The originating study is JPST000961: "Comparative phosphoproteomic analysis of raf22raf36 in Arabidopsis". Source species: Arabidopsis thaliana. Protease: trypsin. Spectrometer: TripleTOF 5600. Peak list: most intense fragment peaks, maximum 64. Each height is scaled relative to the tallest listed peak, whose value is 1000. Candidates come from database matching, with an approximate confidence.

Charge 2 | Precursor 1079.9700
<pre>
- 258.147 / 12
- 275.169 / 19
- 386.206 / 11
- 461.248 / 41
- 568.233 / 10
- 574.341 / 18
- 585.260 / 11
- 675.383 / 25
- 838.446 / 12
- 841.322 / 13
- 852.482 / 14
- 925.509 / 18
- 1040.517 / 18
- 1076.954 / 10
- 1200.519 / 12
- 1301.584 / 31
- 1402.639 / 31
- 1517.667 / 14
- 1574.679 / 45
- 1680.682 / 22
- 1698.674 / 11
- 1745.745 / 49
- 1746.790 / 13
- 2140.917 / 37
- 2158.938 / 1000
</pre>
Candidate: GGADLGNGDTTC[Carbamidomethyl]DSYTLWQK
Estimated probability: 0.99
Elemental formula: C90H135N25O35S
Share of listed intensity explained: 93%
Bond coverage: 12 of 19
Annotation: y2-NH3 258.147, y2 275.169, y3 461.248, b7-NH3 568.233, y4 574.341, b7 585.260, y5 675.383, y6 838.446, b10-NH3 841.322, y8 1040.517, y9 1200.519, y10 1301.584, y11 1402.639, y12 1517.667, y13 1574.679, b17-H2O 1680.682, b17 1698.674, y15 1745.745, precursor 2158.938